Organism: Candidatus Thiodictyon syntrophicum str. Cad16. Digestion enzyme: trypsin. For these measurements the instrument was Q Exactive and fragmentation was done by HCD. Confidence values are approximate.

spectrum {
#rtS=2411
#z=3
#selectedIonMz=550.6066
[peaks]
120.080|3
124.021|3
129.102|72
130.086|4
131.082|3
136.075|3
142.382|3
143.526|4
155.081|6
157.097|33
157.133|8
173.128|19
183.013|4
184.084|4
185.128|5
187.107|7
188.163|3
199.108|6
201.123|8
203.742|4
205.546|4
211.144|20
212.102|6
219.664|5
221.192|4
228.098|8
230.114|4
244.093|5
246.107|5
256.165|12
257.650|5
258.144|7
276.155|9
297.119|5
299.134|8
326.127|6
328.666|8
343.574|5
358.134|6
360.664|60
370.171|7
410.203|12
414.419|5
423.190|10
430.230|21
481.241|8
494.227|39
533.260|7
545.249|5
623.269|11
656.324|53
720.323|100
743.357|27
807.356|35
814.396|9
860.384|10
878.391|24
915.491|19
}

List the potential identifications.
GVVSLSGTAASPEAM[+15.9949]EK
Conf.: very strong

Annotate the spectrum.
* 276.16 = y2
* 423.19 = y3
* 494.23 = y4
* 623.27 = y5
* 720.32 = y6
* 360.66 = y6(2+)
* 807.36 = y7
* 878.39 = y8
* 157.10 = b2
* 256.17 = b3
* 130.09 = y1-17
* 258.14 = y2-18
* 430.23 = y4-64
* 656.32 = y6-64
* 328.67 = y6-64(2+)
* 743.36 = y7-64
* 814.40 = y8-64
* 860.38 = y8-18
* 545.25 = y11-18(2+)
* 129.10 = a2
* 173.13 = int SL-28
* 187.11 = int VS
* 201.12 = int SL
* 212.10 = int GTA-18
* 228.10 = int SGT-18
* 230.11 = int GTA
* 246.11 = int SGT

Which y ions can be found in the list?
y2, y3, y4, y5, y6, y7 and y8.

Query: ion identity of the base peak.
For m/z 720.323, the assignment is y6: the last 6 residues (PEAMEK), charge 1+.

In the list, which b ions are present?
b2 and b3.

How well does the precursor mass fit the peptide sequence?
Calc. m/z 550.6065, error +0.1 ppm.